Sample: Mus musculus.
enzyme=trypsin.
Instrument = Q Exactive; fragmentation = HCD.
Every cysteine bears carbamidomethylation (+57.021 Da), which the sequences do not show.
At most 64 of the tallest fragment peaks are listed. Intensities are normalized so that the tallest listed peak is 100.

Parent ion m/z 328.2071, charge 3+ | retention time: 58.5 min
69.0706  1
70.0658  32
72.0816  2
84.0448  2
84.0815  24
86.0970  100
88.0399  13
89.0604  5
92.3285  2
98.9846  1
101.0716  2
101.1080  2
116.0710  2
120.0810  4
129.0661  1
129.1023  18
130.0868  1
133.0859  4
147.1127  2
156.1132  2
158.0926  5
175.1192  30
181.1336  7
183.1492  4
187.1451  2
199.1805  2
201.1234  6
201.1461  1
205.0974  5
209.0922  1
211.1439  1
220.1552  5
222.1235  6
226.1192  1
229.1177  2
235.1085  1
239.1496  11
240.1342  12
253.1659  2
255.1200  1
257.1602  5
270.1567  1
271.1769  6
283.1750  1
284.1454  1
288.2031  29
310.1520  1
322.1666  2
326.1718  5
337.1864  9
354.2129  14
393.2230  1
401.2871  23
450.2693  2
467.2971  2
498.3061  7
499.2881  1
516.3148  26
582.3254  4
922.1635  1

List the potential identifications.
KQPLDLIR [secure, 99%]

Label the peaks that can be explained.
86.0970	imm. L/I
70.0658	imm. P
175.1192	y1
288.2031	y2
516.3148	y4
84.0815	imm. K-NH3
401.2871	y3
354.2129	b3
88.0399	imm. D
240.1342	b2-NH3
239.1496	b2-H2O
337.1864	b3-NH3
498.3061	y4-H2O
271.1769	y2-NH3
201.1234	int. LD-CO
326.1718	int. PLD
257.1602	b2
158.0926	y1-NH3
582.3254	b5
120.0810	b2-H2O 2+
183.1492	int. PL-CO
84.0448	imm. Q-NH3
101.0716	imm. Q
467.2971	b4
101.1080	a1
229.1177	int. LD
450.2693	b4-NH3
201.1461	y3 2+
226.1192	int. QP
211.1439	int. PL
499.2881	y4-NH3

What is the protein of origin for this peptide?
Anoctamin-6 (Ano6, Q6P9J9), residues 282 to 289.